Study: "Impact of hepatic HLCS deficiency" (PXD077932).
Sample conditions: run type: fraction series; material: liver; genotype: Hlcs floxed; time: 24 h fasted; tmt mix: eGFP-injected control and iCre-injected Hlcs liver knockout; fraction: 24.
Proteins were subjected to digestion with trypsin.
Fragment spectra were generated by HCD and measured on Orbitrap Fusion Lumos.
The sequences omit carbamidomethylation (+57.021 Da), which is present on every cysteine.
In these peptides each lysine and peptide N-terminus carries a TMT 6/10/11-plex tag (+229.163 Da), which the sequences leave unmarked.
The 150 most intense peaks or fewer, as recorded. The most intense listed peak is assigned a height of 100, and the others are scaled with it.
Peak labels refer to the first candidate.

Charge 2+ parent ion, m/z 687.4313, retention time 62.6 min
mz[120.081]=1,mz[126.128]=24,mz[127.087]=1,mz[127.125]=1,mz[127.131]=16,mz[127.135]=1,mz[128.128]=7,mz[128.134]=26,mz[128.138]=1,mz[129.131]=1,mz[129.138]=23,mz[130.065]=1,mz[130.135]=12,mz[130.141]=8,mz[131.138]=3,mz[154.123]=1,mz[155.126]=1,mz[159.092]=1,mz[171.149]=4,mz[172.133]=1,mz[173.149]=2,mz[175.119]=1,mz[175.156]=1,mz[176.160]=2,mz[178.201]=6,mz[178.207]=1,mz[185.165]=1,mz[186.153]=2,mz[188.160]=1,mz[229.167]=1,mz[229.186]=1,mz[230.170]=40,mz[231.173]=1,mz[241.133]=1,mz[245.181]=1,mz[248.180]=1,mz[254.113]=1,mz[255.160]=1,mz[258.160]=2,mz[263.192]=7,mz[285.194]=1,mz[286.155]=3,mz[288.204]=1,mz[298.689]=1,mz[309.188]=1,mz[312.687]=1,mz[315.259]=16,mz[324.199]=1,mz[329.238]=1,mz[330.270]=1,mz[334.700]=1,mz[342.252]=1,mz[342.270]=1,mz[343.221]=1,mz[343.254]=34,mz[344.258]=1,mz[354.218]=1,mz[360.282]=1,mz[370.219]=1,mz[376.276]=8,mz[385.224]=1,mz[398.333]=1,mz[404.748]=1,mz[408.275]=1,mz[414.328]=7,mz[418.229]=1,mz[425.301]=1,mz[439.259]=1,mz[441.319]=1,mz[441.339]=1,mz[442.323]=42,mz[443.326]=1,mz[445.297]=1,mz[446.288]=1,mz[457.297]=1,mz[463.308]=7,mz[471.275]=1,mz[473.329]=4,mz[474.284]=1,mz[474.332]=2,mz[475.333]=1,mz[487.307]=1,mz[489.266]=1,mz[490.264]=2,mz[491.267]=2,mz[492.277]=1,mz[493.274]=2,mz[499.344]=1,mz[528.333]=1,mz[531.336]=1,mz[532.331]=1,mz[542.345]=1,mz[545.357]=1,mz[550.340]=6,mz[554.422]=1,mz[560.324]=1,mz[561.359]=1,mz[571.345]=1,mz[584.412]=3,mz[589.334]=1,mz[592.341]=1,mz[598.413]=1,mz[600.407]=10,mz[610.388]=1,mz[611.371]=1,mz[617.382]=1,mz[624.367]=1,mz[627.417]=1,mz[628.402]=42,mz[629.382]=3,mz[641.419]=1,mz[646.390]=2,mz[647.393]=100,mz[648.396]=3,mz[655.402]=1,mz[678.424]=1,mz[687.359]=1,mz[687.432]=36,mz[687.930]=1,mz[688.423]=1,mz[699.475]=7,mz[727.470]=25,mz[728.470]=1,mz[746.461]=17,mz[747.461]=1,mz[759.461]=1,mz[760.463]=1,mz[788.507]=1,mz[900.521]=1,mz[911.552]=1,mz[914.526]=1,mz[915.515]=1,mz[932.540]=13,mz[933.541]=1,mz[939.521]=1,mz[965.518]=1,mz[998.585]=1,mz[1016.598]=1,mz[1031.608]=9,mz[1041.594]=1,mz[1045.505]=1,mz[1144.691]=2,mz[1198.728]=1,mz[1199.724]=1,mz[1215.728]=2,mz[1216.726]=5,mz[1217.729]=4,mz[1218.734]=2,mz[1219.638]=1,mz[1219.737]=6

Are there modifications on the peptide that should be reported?
Negative.

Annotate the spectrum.
m/z 126.128: reporter
m/z 127.125: reporter
m/z 127.131: reporter
m/z 127.135: reporter
m/z 128.128: reporter
m/z 128.134: reporter
m/z 128.138: reporter
m/z 129.131: reporter
m/z 129.138: reporter
m/z 130.135: reporter
m/z 130.141: reporter
m/z 131.138: reporter
m/z 159.092: immonium W
m/z 230.170: cleaved tag
m/z 231.173: cleaved tag M+1
m/z 258.160: VW-CO internal
m/z 286.155: VW internal
m/z 315.259: a1
m/z 324.199: y4++
m/z 343.254: b1
m/z 344.258: b1 M+1
m/z 376.276: y1
m/z 385.224: VWV internal
m/z 414.328: a2
m/z 442.323: b2
m/z 443.326: b2 M+1
m/z 445.297: y2-H2O
m/z 463.308: y2
m/z 532.331: y3-H2O
m/z 550.340: y3
m/z 600.407: a3
m/z 610.388: b3-H2O
m/z 628.402: b3
m/z 629.382: y4-H2O
m/z 647.393: y4
m/z 648.396: y4 M+1
m/z 678.424: prec-H2O++
m/z 687.432: prec++
m/z 687.930: prec++ M+1
m/z 699.475: a4
m/z 727.470: b4
m/z 728.470: b4 M+1
m/z 746.461: y5
m/z 747.461: y5 M+1
m/z 911.552: b6
m/z 914.526: y6-H2O
m/z 915.515: y6-NH3
m/z 932.540: y6
m/z 933.541: y6 M+1
m/z 998.585: b7
m/z 1031.608: y7

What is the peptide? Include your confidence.
* LVWVPSSK	0.99

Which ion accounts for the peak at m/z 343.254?
m/z 343.254, ion b1, the first residue (L), charge 1+.